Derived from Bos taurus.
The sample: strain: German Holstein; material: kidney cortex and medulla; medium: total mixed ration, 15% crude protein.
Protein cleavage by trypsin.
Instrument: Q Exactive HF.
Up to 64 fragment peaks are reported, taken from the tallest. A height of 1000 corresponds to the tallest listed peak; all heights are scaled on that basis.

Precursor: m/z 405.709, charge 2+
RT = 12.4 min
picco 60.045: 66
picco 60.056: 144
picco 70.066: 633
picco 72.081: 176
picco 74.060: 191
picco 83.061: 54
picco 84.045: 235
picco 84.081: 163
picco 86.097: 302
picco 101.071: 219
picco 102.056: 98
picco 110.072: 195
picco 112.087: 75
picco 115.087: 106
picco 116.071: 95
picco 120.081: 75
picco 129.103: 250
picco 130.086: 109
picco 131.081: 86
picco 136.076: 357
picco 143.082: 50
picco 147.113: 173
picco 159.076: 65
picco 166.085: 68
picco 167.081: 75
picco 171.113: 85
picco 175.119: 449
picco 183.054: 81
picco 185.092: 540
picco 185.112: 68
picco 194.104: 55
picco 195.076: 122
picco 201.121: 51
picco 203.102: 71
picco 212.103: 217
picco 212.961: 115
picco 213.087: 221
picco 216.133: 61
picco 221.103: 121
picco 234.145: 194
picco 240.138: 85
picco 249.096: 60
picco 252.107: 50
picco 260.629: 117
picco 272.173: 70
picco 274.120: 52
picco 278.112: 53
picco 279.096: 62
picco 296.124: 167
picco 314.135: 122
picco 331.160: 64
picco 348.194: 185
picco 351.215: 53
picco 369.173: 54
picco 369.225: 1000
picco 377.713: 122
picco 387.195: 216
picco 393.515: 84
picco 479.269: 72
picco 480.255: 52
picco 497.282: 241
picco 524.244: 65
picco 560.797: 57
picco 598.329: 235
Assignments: y1 175.119; y2 272.173; y3 369.225; y4 497.282; y5 598.329; y6^2 348.194; b2 213.087; b3 314.135; y3-18 351.215; y4-18 479.269; y4-17 480.255; b2-18 195.076; b3-18 296.124; a2 185.092; Imm-P 70.066; Imm-T 74.060; Imm-Q-17 84.045; Imm-Q 101.071; Imm-R-17 112.087
Ranking:
#1 DPTQPPR | very high, 99%
Mods: none | Elemental formula: C34H55N11O12 | Calculated mass: 809.4032 Da | Matched intensity: 50% | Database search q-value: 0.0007 | Observed mass: 809.403 Da | Order not fixed by the main ion series: none